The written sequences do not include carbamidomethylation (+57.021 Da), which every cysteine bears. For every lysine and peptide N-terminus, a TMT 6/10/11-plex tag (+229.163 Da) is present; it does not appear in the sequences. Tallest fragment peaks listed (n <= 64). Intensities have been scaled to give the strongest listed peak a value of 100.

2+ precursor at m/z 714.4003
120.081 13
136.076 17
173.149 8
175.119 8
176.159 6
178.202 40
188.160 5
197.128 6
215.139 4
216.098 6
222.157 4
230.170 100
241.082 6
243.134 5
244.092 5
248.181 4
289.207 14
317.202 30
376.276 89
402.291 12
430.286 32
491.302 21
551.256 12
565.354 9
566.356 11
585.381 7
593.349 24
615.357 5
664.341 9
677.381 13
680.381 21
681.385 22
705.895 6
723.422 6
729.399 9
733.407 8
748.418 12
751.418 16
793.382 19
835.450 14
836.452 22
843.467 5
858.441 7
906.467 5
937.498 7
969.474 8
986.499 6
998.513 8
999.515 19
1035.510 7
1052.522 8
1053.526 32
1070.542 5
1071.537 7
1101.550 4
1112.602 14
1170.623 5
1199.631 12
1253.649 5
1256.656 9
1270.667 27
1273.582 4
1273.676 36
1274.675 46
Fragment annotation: 230.170 = tag ion | 376.276 = y1 | 430.286 = b2 | 317.202 = b1 | 593.349 = b3 | 680.381 = b4 | 491.302 = y2 | 136.076 = imm. Y | 751.418 = b5 | 289.207 = a1 | 835.450 = y5 | 677.381 = y3 | 402.291 = a2 | 748.418 = y4 | 565.354 = a3 | 733.407 = b5-H2O | 998.513 = y6 | 1052.522 = b7 | 937.498 = b6 | 723.422 = a5
Suggested sequence: SLYSAWDK
How sure: 99%
Modifications: only the fixed ones; Mass error: -0.1 ppm; Explained intensity: 48%; Cleavages seen: 7 of 7; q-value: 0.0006; Neutral mass: 1426.786 Da; Termini: one end was not made by the enzyme; Order not fixed by the main ion series: none

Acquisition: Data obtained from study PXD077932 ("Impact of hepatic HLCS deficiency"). The sample under study is from Mus musculus. Sample conditions: run type: fraction series; material: liver; genotype: Hlcs floxed; time: 24 h fasted; tmt mix: eGFP-injected control and iCre-injected Hlcs liver knockout; fraction: 10. Digestion: trypsin. Acquired on Orbitrap Fusion Lumos with HCD.